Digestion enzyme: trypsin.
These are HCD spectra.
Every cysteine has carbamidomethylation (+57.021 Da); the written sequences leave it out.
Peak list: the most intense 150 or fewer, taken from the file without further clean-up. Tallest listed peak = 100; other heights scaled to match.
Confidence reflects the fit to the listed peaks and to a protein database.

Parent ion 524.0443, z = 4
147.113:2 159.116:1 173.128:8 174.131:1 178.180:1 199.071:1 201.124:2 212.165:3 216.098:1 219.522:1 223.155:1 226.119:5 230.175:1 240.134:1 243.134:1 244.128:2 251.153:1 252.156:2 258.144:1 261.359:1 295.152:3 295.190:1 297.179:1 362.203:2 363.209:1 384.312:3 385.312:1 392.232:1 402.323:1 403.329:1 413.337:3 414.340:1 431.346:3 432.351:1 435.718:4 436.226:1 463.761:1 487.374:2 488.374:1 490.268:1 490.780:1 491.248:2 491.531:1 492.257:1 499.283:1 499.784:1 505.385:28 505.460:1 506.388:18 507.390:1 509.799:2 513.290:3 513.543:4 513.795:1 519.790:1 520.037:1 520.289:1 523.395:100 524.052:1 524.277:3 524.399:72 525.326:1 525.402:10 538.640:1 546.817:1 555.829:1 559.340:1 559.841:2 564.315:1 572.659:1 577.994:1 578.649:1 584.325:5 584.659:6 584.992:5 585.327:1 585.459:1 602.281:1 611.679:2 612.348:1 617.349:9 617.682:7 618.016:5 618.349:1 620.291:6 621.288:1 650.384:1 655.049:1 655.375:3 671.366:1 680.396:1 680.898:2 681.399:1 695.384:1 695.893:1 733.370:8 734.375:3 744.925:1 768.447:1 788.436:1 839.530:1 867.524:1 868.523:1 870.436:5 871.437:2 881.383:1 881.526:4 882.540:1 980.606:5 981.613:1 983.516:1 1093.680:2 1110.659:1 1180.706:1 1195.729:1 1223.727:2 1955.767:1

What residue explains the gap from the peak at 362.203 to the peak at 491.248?
Gap: 129.045 | Match: glutamate (E) | Residue mass: 129.043

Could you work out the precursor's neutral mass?
The expression (m/z − 1.00728) × 4 evaluates to 2092.148 Da.

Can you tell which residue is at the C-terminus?
Lysine (K).

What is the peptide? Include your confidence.
[Carbamyl]-SLVHRLFTILHLEESQK
Chance of being right: 99%

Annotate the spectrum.
y1 = 147.113; b2-H2O = 226.119; b2 = 244.128; y2-NH3 = 258.144; y3 = 362.203; y3 M+1 = 363.209; y7++ = 435.718; y4 = 491.248; y16++++ = 491.531; b8++ = 499.283; b8++ M+1 = 499.784; precursor-NH3++++ = 519.790; precursor-NH3++++ M+1 = 520.037; precursor-NH3++++ M+2 = 520.289; y13+++ = 538.640; b9-H2O++ = 546.817; b9++ = 555.829; b14+++ = 577.994; y14+++ = 584.325; y14+++ M+1 = 584.659; y14+++ M+2 = 584.992; y14+++ M+3 = 585.327; y5-H2O = 602.281; y15+++ = 617.349; y15+++ M+1 = 617.682; y15+++ M+2 = 618.016; y15+++ M+3 = 618.349; y5 = 620.291; y5 M+1 = 621.288; y16+++ = 655.049; b11++ = 680.898; b11++ M+1 = 681.399; y6 = 733.370; y6 M+1 = 734.375; y7 = 870.436; y7 M+1 = 871.437; y8 = 983.516; b9 = 1110.659; a10 = 1195.729; b10 = 1223.727